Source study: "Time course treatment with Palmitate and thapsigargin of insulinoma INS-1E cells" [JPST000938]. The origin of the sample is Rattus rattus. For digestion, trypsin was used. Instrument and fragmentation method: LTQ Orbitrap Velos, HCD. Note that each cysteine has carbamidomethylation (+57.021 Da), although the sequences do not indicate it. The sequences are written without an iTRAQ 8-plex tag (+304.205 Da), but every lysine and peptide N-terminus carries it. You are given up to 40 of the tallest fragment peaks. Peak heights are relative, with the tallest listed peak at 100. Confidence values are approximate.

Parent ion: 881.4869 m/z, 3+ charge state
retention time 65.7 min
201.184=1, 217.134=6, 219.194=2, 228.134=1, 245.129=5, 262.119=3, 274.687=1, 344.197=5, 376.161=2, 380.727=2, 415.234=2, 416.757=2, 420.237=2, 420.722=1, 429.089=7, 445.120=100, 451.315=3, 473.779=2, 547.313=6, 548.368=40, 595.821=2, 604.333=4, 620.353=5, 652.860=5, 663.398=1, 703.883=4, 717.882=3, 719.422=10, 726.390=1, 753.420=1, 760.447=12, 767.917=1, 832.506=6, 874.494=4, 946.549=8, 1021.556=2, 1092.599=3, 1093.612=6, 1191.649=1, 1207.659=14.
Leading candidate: DSIVLNFNPFVAFNPDPK - high
Mods: only the fixed ones | Theoretical neutral mass: 2641.4365 Da | Precursor error: +0.9 ppm | Share of listed intensity explained: 50% | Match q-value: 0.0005 | Protein match: Carnitine O-palmitoyltransferase 2, mitochondrial (Cpt2, A6JYT6) | Neutral mass: 2641.439 Da | Residues whose order the peaks leave open: S2-I3, P9-F10
Matched peaks: internal PF-28 (217.134); internal LN (228.134); internal PF (245.129); internal NF (262.119); y2^2+ (274.687); internal PFV (344.197); internal NFN (376.161); y4^2+ (380.727); internal PFVA (415.234); b1 (420.237); y1 (451.315); y2 (548.368); b3 (620.353); y3 (663.398); b4 (719.422); y4 (760.447); b5 (832.506); y5 (874.494); b6 (946.549); y6 (1021.556); y7 (1092.599); b7 (1093.612); y8 (1191.649); b8 (1207.659)